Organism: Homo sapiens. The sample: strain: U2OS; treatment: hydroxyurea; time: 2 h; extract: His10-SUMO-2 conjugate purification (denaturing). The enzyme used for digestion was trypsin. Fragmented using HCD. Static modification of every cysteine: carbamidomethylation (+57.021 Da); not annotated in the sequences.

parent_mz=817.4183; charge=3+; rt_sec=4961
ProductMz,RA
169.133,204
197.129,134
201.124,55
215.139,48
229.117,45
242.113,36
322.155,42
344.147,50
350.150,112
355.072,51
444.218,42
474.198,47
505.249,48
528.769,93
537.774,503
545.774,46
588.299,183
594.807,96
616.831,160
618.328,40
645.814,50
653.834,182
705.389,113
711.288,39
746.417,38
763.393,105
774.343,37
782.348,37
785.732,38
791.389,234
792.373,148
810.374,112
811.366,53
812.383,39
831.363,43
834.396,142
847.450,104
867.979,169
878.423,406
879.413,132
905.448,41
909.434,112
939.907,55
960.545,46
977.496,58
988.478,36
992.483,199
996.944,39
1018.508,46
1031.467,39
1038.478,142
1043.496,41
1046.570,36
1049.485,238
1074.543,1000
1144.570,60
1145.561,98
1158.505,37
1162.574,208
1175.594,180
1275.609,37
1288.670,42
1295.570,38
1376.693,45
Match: GSPSYTQASLGLLTPVSGTQEQTK
Confidence: 0.90
Formula: C105H172N28O39; Theoretical neutral mass: 2449.2336 Da; Error: -0.2 ppm; Protein's organism: Homo sapiens; Neutral mass: 2449.233 Da
Interpreted peaks:
791.39  y_7
878.42  y_8
977.50  y_9
1074.54  y_10
537.77  y_10^2
1175.59  y_11
588.30  y_11^2
1288.67  y_12
242.11  b_3
992.48  b_10
1049.49  b_11
1162.57  b_12
1376.69  b_14
528.77  y_10-H2O^2
474.20  b_5-H2O
774.34  b_8-H2O
1031.47  b_11-H2O
1144.57  b_12-H2O
1145.56  b_12-NH3
169.13  PV-CO internal
197.13  PV internal
201.12  SL internal
215.14  LT internal